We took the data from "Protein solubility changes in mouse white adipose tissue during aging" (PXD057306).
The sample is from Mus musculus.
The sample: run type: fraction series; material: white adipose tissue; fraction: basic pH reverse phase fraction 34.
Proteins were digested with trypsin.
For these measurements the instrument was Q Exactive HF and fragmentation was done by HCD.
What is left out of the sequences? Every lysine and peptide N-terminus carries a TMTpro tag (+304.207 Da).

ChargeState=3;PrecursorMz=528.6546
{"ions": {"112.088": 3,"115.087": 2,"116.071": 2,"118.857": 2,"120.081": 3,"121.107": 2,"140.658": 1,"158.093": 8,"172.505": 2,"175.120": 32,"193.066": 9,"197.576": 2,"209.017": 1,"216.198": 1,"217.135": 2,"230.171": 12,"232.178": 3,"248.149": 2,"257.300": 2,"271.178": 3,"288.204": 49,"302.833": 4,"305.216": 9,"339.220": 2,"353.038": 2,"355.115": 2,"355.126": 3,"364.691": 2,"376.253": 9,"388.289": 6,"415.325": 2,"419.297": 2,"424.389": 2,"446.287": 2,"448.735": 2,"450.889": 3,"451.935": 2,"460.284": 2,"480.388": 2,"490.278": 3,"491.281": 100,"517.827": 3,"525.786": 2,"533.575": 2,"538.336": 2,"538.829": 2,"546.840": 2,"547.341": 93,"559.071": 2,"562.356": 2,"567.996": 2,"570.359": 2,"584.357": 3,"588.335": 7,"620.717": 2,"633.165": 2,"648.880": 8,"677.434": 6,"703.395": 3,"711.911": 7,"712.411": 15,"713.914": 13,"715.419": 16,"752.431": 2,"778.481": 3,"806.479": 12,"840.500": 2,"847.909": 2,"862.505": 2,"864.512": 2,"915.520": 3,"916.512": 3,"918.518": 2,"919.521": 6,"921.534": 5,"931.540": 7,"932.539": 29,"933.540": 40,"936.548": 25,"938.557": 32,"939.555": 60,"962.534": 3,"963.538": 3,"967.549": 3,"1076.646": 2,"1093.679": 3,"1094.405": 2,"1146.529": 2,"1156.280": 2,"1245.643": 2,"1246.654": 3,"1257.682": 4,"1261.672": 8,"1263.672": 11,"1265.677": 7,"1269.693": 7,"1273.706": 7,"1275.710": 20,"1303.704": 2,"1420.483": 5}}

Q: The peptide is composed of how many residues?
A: Peptide length = 8 residues.

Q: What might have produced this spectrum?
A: {"ADPFKELR": "95%"}

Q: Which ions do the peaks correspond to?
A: y1 = 175.120, y2 = 288.204, y6 = 1093.679, y6^2+ = 547.341, b1 = 376.253, b2 = 491.281, b3 = 588.335, b5^2+ = 584.357, b6^2+ = 648.880, y1-17 = 158.093, y2-17 = 271.178, y6-17 = 1076.646, y6-18^2+ = 538.336, y6-17^2+ = 538.829, PFK internal = 677.434, PFKE internal = 806.479, R-17 immonium = 112.088, F immonium = 120.081, tag ion = 305.216

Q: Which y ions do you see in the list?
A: y1, y2 and y6.

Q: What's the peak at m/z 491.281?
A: m/z 491.281 is due to b2, that is, the first 2 residues (AD), charge 1+.

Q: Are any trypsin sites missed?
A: The count is 1, after K5.